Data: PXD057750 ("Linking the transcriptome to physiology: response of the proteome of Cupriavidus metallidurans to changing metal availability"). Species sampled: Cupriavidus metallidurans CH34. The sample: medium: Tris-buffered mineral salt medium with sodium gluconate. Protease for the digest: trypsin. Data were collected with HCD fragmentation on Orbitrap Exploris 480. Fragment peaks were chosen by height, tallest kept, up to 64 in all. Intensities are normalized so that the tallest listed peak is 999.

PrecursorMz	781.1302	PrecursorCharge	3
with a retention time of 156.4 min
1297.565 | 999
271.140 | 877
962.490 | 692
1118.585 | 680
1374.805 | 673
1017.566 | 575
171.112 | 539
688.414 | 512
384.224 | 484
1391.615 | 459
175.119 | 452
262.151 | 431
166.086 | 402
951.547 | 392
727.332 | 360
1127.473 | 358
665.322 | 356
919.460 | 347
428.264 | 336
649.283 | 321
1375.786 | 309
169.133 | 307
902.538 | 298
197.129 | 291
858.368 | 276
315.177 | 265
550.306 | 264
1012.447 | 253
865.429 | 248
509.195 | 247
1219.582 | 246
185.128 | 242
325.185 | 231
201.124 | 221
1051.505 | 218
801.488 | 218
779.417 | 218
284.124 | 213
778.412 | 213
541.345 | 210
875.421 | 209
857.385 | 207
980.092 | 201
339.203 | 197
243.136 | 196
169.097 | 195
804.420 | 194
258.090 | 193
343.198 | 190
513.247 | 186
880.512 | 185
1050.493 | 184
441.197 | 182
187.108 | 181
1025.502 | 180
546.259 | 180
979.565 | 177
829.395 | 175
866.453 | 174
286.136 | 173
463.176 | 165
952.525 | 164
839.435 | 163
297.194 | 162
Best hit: AAQIIAGTIKPVLSEALELYLK
Probability correct: 60%
Precursor neutral mass: 2340.369 Da
Ion assignments: 1374.81: y12, 979.57: y18^2+, 271.14: b3, 384.22: b4, 951.55: b19-17^2+